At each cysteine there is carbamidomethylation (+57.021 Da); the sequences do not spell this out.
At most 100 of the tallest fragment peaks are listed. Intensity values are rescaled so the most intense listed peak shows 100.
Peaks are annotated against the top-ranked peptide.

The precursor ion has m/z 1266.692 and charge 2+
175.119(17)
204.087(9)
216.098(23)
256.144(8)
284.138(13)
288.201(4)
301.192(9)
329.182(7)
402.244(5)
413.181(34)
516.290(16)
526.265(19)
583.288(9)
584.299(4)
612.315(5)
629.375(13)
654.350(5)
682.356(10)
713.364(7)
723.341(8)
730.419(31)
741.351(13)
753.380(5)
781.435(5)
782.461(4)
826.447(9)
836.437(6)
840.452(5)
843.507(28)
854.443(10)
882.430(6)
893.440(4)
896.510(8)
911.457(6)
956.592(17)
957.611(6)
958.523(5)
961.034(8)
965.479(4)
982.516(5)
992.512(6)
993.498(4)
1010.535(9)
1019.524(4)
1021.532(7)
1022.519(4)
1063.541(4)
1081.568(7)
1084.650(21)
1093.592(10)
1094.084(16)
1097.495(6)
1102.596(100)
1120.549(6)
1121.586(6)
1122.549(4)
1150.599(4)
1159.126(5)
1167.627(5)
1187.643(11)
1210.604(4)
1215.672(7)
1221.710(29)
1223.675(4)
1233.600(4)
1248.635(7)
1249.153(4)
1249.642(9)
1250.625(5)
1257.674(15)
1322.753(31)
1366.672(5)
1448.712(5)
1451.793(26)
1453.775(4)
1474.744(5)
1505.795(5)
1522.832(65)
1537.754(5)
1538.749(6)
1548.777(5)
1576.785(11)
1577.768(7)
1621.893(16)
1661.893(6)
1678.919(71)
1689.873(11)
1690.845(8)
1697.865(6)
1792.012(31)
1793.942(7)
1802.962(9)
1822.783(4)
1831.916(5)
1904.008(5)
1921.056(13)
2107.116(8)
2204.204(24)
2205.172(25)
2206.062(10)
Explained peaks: y1 +R (175.119) | y2 +L (288.201) | y3 +N (402.244) | y4 +N (516.290) | y5 +L (629.375) | y6 +T (730.419) | y7 +L (843.507) | y8 +I (956.592) | y9 +Q (1084.650) | y10 +H (1221.710) | y11 +T (1322.753) | y12 +E (1451.793) | y13 +A (1522.832) | y14 +V (1621.893) | y15 +G (1678.919) | y16 +L (1792.012) | y16++ (896.510) | y17 +E (1921.056) | y17++ (961.034) | y18 +W (2107.116) | y19 +P (2204.204) | y19++ (1102.596) | y20++ +L (1159.126) | y21++ +G (1187.643) | b3 +SAG (216.098) | b4 +L (329.182) | b6 +PW (612.315) | b7 +E (741.351) | b8 +L (854.443) | b9 +G (911.457) | b10 +V (1010.535) | b11 +A (1081.568) | b12 +E (1210.604) | b14 +TH (1448.712) | b15 +Q (1576.785) | b16 +I (1689.873) | b17 +L (1802.962) | b18 +T (1904.008) | y13-NH3 (1505.795) | y15-NH3 (1661.893) | y19-H2O++ (1093.592) | y19-NH3++ (1094.084) | b7-H2O (723.341) | b8-H2O (836.437) | b9-H2O (893.440) | b10-H2O (992.512) | b11-H2O (1063.541) | a7 (713.364) | a8 (826.447) | a15 (1548.777) | p-H2O++ (1257.674) | int. PW-CO (256.144) | int. PW (284.138) | int. PWE (413.181) | int. LPWE (526.265) | int. PWELG (583.288) | int. PWELGV (682.356)
Matches:
  SAGLPWELGVAETHQILTLNNLR - highly likely, 90%
PTMs: none
Molecular formula: C113H182N32O34
Explained intensity: 78%
Bonds covered: 21 of 22
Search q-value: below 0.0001
Observed mass: 2531.369 Da
Stretches of unproven order: S1-A2

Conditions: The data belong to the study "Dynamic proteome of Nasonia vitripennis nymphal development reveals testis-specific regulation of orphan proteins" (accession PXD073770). The sample analysed here came from Nasonia vitripennis. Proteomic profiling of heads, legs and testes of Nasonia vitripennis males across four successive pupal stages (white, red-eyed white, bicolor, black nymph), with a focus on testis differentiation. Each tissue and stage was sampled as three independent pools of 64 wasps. The proteins underwent trypsin digestion. What were the spectra measured on? Q Exactive HF.